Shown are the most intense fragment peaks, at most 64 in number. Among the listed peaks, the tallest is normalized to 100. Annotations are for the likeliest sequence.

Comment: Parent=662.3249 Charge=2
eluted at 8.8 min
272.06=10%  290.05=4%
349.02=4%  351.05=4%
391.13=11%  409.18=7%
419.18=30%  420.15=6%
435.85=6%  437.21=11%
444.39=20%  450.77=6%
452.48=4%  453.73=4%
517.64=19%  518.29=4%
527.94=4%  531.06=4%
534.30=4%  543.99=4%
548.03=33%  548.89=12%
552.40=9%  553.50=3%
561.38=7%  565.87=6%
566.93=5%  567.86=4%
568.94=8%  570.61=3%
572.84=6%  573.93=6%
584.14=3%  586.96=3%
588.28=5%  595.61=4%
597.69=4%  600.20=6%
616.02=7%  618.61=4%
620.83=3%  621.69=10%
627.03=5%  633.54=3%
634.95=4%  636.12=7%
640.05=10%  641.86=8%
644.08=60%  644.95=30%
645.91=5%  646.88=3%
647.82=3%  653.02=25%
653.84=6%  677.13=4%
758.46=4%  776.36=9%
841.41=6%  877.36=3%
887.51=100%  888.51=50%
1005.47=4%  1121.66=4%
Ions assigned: 548.03 -> y5 | 887.51 -> y8 +PLE | 444.39 -> y8²⁺ | 517.64 -> y9²⁺ +F | 1121.66 -> y10 +S | 290.05 -> b3 +SDS | 437.21 -> b4 +F | 534.30 -> b5 +P | 776.36 -> b7 +LE | 877.36 -> b8 +T | 1005.47 -> b9 +Q | 552.40 -> y10-H2O²⁺ | 272.06 -> b3-H2O | 419.18 -> b4-H2O | 758.46 -> b7-H2O | 409.18 -> a4 | 653.02 -> p-H2O²⁺ | 420.15 -> b4-H2O isotope | 548.89 -> y5 isotope | 888.51 -> y8 isotope
Peptide candidates:
- SDSFPLETQTAK	99%
Modifications: none; Monoisotopic mass: 1322.6354 Da; Error: -0.1 ppm; Bonds covered: 7 of 11; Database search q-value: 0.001; Source protein: Beta-gamma crystallin domain containing 3 (Crybg3, A0A338P6N4); Neutral mass: 1322.635 Da; Residues whose order the peaks leave open: S1-D2, L6-E7, T10-K12

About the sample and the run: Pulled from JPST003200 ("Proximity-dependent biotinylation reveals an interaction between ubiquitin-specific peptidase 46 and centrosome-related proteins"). Sample source (organism): Mus musculus. Sample conditions: strain: Neuro2a; material: cells; treatment: biotin; extract: streptavidin pull-down, SDS-PAGE gel slice, in-gel trypsin digest; method: nanoLC C18, LTQ-Orbitrap Velos Pro, data-dependent CID. Peptides were produced with trypsin as the protease. Fragment tolerance: 0.5 m/z.